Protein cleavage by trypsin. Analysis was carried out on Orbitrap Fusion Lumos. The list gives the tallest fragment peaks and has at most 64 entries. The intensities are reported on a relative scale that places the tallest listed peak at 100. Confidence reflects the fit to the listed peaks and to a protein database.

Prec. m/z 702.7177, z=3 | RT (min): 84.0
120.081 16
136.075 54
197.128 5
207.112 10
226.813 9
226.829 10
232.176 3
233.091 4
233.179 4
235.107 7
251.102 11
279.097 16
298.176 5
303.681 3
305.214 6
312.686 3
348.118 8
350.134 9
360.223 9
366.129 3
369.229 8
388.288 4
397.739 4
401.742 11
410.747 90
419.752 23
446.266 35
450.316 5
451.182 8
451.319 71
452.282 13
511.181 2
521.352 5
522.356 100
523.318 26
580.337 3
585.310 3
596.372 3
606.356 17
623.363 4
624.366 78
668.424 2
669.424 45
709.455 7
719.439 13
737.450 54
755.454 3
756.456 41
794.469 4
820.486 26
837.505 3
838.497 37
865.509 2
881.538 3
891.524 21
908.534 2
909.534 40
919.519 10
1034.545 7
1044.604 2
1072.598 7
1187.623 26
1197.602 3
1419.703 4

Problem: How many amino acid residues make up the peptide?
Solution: Number of residues: 13.

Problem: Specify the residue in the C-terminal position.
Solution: K, lysine.

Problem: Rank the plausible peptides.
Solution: {"(tmtpro)-FATITAYDYSFAK(tmtpro)": "99%"}

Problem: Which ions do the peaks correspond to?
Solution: y(1) 451.319 | y(2) 522.356 | y(3) 669.424 | y(4) 756.456 | y(5) 919.519 | y(6) 1034.545 | y(7) 1197.602 | b(1) 452.282 | b(2) 523.318 | b(3) 624.366 | b(4) 737.450 | b(5) 838.497 | b(6) 909.534 | b(7) 1072.598 | b(8) 1187.623 | b(3)-18 606.356 | b(4)-18 719.439 | b(5)-18 820.486 | b(6)-18 891.524 | b(10)-18 1419.703 | a(3) 596.372 | a(4) 709.455 | a(6) 881.538 | a(7) 1044.604 | internal AY-28 207.112 | internal YS-18 233.091 | internal AY 235.107 | internal YS 251.102 | internal YD 279.097 | internal DYS-18 348.118 | internal AYD 350.134 | internal DYS 366.129 | internal TAYD 451.182 | Imm-F 120.081 | Imm-Y 136.075 | whole tag 305.214

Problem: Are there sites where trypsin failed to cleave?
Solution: No site was missed.